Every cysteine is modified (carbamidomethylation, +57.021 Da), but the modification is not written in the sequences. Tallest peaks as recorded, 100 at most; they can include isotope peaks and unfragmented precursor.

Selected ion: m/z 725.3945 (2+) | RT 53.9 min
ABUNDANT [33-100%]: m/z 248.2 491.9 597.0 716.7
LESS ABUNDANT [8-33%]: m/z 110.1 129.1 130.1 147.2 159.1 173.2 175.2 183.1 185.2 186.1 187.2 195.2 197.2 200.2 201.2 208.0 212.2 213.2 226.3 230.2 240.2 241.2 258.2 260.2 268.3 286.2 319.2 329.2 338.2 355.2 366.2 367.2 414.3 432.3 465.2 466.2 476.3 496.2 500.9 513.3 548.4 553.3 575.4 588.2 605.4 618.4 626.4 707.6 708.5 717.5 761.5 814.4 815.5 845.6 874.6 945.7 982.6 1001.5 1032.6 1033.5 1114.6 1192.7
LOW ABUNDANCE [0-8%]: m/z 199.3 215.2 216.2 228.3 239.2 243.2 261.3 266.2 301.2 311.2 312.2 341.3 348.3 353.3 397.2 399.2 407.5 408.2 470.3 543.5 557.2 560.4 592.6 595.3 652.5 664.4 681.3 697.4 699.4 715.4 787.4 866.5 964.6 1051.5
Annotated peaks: 147.2 is y1 | 248.2 is y2 | 319.2 is y3 | 432.3 is y4 | 618.4 is y5 | 717.5 is y6 | 845.6 is y7 | 982.6 is y8 | 491.9 is y8^2 | 548.4 is y9^2 | 1192.7 is y10 | 597.0 is y10^2 | 258.2 is b2 | 355.2 is b3 | 605.4 is b5 | 129.1 is y1-18 | 301.2 is y3-18 | 964.6 is y8-18 | 240.2 is b2-18 | 338.2 is b3-17 | 715.4 is b6-18 | 814.4 is b7-18 | 815.5 is b7-17 | 1001.5 is b8-17 | 1114.6 is b9-17 | 230.2 is a2 | 414.3 is y4-18 or y7-18^2 | 716.7 is prec-18^2 | 110.1 is H immonium | 159.1 is W immonium
Candidate sequences:
1) QEPLHQVWLATK, 99%
Mods: none | Monoisotopic mass: 1448.7776 Da | Error: -2.2 ppm | Share of listed intensity explained: 47% | Bonds covered: 10 of 11 | Precursor neutral mass: 1448.774 Da

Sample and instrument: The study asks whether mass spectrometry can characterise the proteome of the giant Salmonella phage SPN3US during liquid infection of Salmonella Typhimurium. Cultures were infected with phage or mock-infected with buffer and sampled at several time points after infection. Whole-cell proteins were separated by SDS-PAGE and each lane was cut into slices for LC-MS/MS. The sample: organism: Salmonella enterica serovar Typhimurium; material: cells; medium: M9CA medium with glucose. The protein sample was treated with trypsin for digestion. Data acquired on Orbitrap Fusion Lumos. Low-resolution MS/MS; allow 0.5 m/z on fragment masses.